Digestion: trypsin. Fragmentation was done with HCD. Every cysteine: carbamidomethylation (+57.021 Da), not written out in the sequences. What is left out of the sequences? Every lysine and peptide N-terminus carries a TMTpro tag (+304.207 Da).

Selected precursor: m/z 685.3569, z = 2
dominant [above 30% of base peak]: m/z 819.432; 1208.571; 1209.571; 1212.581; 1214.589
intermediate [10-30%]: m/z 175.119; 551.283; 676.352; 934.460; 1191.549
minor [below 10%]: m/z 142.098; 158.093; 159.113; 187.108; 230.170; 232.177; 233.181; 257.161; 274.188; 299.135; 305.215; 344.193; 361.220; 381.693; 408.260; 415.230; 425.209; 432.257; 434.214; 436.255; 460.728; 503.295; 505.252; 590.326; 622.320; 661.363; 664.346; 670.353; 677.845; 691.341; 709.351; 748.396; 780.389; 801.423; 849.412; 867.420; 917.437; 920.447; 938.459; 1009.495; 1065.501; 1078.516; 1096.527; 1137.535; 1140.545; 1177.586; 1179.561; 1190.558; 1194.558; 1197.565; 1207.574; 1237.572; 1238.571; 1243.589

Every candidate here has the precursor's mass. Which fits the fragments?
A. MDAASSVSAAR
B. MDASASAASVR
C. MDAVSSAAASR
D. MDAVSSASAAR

Answer: B
b and y ions matched to peaks: 11 for A, 19 for B, 7 for C and 7 for D.

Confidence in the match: 99%
Assignments: y(1)-NH3 (158.093), SV-CO internal (159.113), y(1) (175.119), SV internal (187.108), y(2)-NH3 (257.161), y(2) (274.188), tag ion (305.215), y(3)-NH3 (344.193), y(3) (361.220), a(1) (408.260), y(4)-NH3 (415.230), y(4) (432.257), b(1) (436.255), y(5) (503.295), b(2) (551.283), y(6) (590.326), b(3) (622.320), y(7) (661.363), parent-H2O++ (676.352), b(4)-H2O (691.341), b(4) (709.351), y(8) (748.396), b(5) (780.389), y(9)-H2O (801.423), y(9) (819.432), b(6)-H2O (849.412), b(6) (867.420), y(10)-NH3 (917.437), b(7)-H2O (920.447), y(10) (934.460), b(7) (938.459), b(8) (1009.495), b(9)-H2O (1078.516), b(9) (1096.527), b(10)-H2O (1177.586)